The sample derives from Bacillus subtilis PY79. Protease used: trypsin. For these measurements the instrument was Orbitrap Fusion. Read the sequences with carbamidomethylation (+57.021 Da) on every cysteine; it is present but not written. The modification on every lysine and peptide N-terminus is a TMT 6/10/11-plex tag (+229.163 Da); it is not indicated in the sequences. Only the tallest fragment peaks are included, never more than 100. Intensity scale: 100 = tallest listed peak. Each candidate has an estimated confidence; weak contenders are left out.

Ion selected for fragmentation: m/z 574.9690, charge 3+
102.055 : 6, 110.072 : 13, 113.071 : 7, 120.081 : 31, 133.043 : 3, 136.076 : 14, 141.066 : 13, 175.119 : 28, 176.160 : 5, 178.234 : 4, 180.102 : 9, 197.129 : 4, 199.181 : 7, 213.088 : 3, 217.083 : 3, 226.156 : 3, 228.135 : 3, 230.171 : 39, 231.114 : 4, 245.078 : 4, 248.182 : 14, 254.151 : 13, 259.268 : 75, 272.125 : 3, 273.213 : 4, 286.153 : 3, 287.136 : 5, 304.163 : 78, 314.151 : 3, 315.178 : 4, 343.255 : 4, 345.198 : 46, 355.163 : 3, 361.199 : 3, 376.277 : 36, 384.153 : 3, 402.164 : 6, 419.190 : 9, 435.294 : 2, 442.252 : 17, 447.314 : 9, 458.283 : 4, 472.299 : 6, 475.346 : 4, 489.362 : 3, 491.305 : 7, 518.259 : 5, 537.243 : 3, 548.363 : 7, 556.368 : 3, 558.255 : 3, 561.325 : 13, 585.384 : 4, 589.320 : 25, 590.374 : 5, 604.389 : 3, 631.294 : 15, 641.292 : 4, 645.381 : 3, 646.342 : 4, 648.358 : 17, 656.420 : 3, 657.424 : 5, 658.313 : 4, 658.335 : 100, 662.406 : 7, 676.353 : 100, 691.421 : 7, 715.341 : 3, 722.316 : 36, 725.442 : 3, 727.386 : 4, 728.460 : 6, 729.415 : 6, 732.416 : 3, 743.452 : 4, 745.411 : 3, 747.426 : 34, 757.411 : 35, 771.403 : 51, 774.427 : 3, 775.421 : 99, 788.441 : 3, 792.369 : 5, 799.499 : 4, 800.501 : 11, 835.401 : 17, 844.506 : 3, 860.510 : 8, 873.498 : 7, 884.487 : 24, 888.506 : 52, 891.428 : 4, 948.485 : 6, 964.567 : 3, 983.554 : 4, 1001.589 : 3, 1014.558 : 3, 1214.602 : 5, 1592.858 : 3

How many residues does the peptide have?
Residue count: 13.

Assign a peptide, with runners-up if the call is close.
DPFSVLIM(+15.99)GVDER 99%

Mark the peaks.
E immonium 102.055
F immonium 120.081
y1 175.119
internal DE-CO 217.083
tag ion 230.171
internal DE 245.078
internal GVD 272.125
y2-H2O 286.153
y2-NH3 287.136
y2 304.163
b1 345.198
y3-NH3 402.164
y3 419.190
b2 442.252
y4 518.259
y5-NH3 558.255
a3 561.325
b3 589.320
a4 648.358
y6-CH4SO 658.313
b4 676.353
y6 722.316
a5 747.426
b5-H2O 757.411
y7-CH4SO 771.403
b5 775.421
y7 835.401
a6 860.510
y8-CH4SO 884.487
b6 888.506
y8 948.485
y9-CH4SO 983.554
b7 1001.589